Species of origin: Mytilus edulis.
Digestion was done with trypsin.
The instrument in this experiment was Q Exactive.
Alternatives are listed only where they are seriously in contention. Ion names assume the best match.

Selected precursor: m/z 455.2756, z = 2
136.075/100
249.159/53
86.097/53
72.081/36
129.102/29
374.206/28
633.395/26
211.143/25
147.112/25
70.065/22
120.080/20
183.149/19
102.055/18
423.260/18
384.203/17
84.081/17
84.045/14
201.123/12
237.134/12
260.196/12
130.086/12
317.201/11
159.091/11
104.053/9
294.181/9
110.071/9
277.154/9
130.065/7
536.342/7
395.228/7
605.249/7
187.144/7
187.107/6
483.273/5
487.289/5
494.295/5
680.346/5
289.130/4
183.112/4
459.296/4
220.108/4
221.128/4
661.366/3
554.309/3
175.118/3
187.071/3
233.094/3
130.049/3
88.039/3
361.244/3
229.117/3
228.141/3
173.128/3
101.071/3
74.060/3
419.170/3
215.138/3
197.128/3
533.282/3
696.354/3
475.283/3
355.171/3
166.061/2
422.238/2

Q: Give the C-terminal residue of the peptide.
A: Lysine (K)

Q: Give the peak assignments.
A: 136.075 -> imm(Y), 249.159 -> a2+, 86.097 -> imm(L/I), 129.102 -> y1-H2O+, 374.206 -> b3+, 633.395 -> y5+, 211.143 -> internal LP, 147.112 -> y1+, 70.065 -> imm(P), 183.149 -> internal LP-CO, 423.260 -> y3+, 84.081 -> imm(K-NH3), 260.196 -> y2+, 130.086 -> y1-NH3+, 317.201 -> y5++, 277.154 -> b2+, 536.342 -> y4+, 487.289 -> b4+, 459.296 -> a4+

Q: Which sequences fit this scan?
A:
1. YLPIYLK (99%)

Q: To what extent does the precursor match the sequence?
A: The error is -0.5 ppm relative to the theoretical m/z of 455.2758.